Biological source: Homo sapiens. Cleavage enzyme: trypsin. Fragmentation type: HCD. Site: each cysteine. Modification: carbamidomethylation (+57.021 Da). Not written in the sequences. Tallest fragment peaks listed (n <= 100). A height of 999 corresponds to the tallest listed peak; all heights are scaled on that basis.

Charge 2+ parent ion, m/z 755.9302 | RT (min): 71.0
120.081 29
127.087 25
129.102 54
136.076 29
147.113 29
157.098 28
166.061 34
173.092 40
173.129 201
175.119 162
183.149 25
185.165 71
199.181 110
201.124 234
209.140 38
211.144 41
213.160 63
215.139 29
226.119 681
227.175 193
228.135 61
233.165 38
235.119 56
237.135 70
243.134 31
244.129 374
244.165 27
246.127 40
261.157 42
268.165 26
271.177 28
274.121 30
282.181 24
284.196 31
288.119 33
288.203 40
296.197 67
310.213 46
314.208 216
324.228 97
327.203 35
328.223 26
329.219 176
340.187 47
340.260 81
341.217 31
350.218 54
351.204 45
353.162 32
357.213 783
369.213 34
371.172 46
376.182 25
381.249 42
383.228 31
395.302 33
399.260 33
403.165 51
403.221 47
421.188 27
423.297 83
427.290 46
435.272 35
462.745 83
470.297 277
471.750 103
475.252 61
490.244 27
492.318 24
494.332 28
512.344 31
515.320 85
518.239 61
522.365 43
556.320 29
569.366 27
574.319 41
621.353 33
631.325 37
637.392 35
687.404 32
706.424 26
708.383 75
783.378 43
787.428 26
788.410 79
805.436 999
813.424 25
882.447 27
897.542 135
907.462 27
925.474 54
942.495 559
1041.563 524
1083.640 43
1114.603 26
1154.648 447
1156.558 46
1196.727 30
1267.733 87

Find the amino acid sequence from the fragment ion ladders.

The precursor appears at m/z 755.9302 with charge 2+; its neutral mass is 1509.846 Da.

y series, read from the C-terminus, starting from water plus a proton (19.018):
y1 175.119: +156.101 = R
y2 288.203: +113.084 = L/I
y3 435.272: +147.069 = F
y4 621.353: +186.081 = W
y5 708.383: +87.030 = S
y6 805.436: +97.053 = P
y7 942.495: +137.059 = H
y8 1041.563: +99.068 = V
y9 1154.648: +113.085 = L/I
y10 1267.733: +113.085 = L/I
Final y -> MH+: 243.12 = a gap that may be D + K, or G + W, or R + S (this step gives no order)

b ladder, starting at 1.007 for a proton, read from the N-terminus:
b2 244.129: +243.122 = a gap that may be D + K, or R + S (this step gives no order)
b3 357.213: +113.084 = L/I
b4 470.297: +113.084 = L/I
b5 569.366: +99.069 = V
b6 706.424: +137.058 = H

Together the steps give (243.122 Da)LLVHPSWFLR, with each open stretch written as its mass. Any L could be I.

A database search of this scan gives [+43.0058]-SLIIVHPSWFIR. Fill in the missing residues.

- [+43.0058]-SL: calculated 243.122, observed 243.122
The whole peptide comes to 1509.846 Da, against 1509.846 measured.

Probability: 99%
Peaks accounted for:
- y6, 805.436
- b3, 357.213
- b2-H2O, 226.119
- y7, 942.495
- y8, 1041.563
- y9, 1154.648
- b2, 244.129
- b4, 470.297
- int(LI), 227.175
- a3, 329.219
- y1, 175.119
- int(LI-CO), 199.181
- y7 2+, 471.750
- y10, 1267.733
- y7-H2O 2+, 462.745
- int(LII), 340.260
- y6-NH3, 788.410
- y5, 708.383
- int(IV-CO), 185.165
- int(VH), 237.135
- int(IV), 213.160
- int(PSWF), 518.239
- int(HP), 235.119
- y7-NH3, 925.474
- int(IVH), 350.218
- y6 2+, 403.221
- int(PSW), 371.172
- y2, 288.203
- int(VH-CO), 209.140
- int(PSWFI), 631.325
- y3, 435.272
- y4, 621.353
- int(PSW-H2O), 353.162
- int(SW), 274.121
- F immonium, 120.081
- y2-NH3, 271.177
- b5, 569.366
- int(SWF), 421.188
- b6, 706.424
- y6-H2O, 787.428